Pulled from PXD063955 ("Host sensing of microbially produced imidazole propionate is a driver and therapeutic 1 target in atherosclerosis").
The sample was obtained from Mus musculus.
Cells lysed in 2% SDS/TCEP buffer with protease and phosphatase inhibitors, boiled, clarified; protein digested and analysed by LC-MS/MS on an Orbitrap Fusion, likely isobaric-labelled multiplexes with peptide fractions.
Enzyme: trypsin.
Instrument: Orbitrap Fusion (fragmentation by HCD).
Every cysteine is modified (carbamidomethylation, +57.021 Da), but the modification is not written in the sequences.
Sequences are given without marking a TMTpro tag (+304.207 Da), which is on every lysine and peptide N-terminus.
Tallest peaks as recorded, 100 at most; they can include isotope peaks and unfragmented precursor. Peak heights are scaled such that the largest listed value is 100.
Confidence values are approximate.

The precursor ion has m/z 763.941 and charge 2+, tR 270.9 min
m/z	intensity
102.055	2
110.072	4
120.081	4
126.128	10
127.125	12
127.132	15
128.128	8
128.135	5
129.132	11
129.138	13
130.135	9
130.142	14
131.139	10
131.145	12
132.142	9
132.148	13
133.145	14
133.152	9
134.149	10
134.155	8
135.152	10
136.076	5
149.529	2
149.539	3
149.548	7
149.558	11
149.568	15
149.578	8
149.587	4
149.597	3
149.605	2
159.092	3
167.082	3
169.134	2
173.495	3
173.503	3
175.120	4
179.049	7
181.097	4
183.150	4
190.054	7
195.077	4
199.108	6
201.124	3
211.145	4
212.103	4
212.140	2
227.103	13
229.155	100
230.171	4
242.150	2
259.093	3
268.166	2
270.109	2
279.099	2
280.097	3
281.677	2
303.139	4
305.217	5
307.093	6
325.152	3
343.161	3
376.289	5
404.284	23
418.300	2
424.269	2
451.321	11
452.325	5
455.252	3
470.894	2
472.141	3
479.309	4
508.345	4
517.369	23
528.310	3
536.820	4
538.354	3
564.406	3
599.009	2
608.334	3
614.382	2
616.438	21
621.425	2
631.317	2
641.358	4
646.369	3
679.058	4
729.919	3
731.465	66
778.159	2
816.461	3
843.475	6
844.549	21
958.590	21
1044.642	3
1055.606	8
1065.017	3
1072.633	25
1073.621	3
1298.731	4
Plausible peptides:
- VLVDINNPEPL (99%)
Modifications: only the fixed ones; Calculated mass: 1525.8676 Da; Share of listed intensity explained: 70%; Backbone bonds with an ion: 8 of 10; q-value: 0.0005; Protein match: T-complex protein 1 subunit epsilon (Cct5, P80316); Residues: 155-165; Measured neutral mass: 1525.867 Da; Peptide ends: one end was not made by the enzyme; Order not shown by the fragments: P8-E9, P10-L11
Assigned peaks: 229.155: y2, 455.252: y4, 404.284: b1, 517.369: b2, 616.438: b3, 731.465: b4, 844.549: b5, 958.590: b6, 1072.633: b7, 1298.731: b9, 211.145: y2-H2O, 1055.606: b7-NH3, 376.289: a1, 1044.642: a7, 199.108: internal PE-CO, 212.103: internal NP, 227.103: internal PE, 343.161: internal DIN, 102.055: immonium E, 305.217: whole tag, 126.128: reporter, 127.125: reporter, 127.132: reporter, 128.128: reporter, 128.135: reporter, 129.132: reporter, 129.138: reporter, 130.135: reporter, 130.142: reporter, 131.139: reporter, 131.145: reporter, 132.142: reporter, 132.148: reporter, 133.145: reporter, 133.152: reporter, 134.149: reporter, 134.155: reporter, 135.152: reporter